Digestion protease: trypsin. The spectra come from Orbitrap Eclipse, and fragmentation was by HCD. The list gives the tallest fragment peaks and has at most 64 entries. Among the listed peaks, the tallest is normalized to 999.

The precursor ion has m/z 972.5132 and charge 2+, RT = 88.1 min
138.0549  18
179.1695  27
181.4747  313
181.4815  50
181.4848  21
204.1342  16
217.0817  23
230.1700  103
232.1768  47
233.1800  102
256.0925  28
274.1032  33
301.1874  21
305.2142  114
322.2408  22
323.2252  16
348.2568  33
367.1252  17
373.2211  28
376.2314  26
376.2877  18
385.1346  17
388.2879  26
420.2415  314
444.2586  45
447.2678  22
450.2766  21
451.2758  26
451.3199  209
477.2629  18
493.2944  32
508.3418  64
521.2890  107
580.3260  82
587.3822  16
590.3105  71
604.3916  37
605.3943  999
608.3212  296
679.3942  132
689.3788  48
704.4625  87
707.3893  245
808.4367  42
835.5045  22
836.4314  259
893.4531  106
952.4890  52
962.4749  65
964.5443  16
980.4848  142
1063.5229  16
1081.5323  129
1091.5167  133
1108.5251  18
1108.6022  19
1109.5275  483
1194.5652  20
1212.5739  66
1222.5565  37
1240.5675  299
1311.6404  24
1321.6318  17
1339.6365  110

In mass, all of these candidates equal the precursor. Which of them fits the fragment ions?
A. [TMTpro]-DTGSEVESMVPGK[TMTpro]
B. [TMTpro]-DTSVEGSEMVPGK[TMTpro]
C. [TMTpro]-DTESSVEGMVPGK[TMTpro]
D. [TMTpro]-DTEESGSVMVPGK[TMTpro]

Answer: B
Matched fragment ions of the b and y series: 11 for A, 17 for B, 10 for C and 10 for D.

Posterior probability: 0.99
Ions assigned: 451.3199 is y1 +K[TMTpro], 508.3418 is y2 +G, 605.3943 is y3 +P, 704.4625 is y4 +V, 835.5045 is y5 +M, 964.5443 is y6 +E, 1108.6022 is y8 +GS, 420.2415 is b1 +[TMTpro]-D, 521.2890 is b2 +T, 608.3212 is b3 +S, 707.3893 is b4 +V, 836.4314 is b5 +E, 893.4531 is b6 +G, 980.4848 is b7 +S, 1109.5275 is b8 +E, 1240.5675 is b9 +M, 1339.6365 is b10 +V, 587.3822 is y3-H2O, 590.3105 is b3-H2O, 689.3788 is b4-H2O, 962.4749 is b7-H2O, 1091.5167 is b8-H2O, 1222.5565 is b9-H2O, 1321.6318 is b10-H2O, 493.2944 is a2, 580.3260 is a3, 679.3942 is a4, 808.4367 is a5, 952.4890 is a7, 1081.5323 is a8, 1212.5739 is a9, 1311.6404 is a10, 217.0817 is int SE, 256.0925 is int EGS-H2O, 274.1032 is int EGS, 305.2142 is cleaved tag